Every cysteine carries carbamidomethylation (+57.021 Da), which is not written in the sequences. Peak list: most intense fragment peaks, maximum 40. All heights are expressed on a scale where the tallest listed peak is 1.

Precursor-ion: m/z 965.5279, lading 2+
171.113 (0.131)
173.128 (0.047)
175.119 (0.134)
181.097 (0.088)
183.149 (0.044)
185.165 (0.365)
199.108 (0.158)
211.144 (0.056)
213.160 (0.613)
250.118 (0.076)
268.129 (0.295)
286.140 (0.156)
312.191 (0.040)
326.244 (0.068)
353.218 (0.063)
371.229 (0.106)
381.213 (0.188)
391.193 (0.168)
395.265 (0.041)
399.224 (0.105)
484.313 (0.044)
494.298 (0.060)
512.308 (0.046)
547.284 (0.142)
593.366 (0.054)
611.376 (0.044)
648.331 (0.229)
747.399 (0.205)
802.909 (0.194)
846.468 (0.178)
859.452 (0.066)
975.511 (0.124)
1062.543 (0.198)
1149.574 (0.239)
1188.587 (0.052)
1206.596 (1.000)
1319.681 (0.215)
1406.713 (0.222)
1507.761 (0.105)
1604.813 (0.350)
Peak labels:
y1: 175.119
y3: 391.193
y5: 547.284
y6: 648.331
y7: 747.399
y8: 846.468
y9: 975.511
y10: 1062.543
y11: 1149.574
y12: 1206.596
y13: 1319.681
y14: 1406.713
y15: 1507.761
y16: 1604.813
y16++: 802.909
y17++: 859.452
b2: 213.160
b3: 326.244
b6: 611.376
y12-H2O: 1188.587
b6-H2O: 593.366
a2: 185.165
internal IG: 171.113
internal PT-H2O: 181.097
internal LP-CO: 183.149
internal PT: 199.108
internal LP: 211.144
internal PTS-H2O: 268.129
internal PTS: 286.140
internal LPT: 312.191
internal LPTS: 399.224
Call: LVLPTSIGSSEVVTGVSER
Assignment confidence: confident, 99%
Modified residues: none
Explained intensity: 90%
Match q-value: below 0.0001
Neutral mass: 1929.041 Da
Residues the ladder does not order: L1-V2, G15-V16, S17-E18

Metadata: The biological material was derived from Aliivibrio salmonicida LFI1238. Conditions of this sample: strain: LFI1238; medium: minimal medium with 1% beta-chitin as sole carbon source; time: mid-exponential phase. Proteins were proteolysed with trypsin. Acquisition: HCD on Q Exactive.